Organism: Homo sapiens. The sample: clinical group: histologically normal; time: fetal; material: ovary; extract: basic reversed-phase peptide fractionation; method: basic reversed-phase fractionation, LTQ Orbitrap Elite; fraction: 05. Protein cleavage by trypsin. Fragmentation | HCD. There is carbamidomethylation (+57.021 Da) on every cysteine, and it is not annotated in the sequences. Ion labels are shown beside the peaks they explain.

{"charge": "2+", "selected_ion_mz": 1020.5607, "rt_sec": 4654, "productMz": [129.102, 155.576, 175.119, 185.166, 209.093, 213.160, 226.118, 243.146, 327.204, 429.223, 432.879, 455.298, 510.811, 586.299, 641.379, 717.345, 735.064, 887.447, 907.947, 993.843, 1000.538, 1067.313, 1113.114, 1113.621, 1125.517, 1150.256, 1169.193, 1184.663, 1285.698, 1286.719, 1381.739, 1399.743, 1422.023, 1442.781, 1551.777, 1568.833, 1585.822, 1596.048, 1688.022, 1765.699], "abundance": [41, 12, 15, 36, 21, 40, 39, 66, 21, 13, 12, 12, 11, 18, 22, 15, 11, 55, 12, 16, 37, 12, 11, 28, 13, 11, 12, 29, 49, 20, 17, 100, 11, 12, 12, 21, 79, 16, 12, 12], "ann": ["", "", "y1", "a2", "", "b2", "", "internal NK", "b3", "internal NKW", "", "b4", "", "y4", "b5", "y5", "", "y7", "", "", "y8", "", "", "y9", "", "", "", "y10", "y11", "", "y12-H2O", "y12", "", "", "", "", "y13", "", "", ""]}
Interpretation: IVNKWNTALIGLMTYFR [0.99]
Mods: none
Monoisotopic mass: 2039.1026 Da
Intensity explained: 65%
Cleavages seen: 12 of 16
From protein: Pre-mRNA-processing-splicing factor 8 (PRPF8, Q6P2Q9)
Protein positions: 1259-1275
Order taken from the database: I1-V2, G11-L12, T14-F16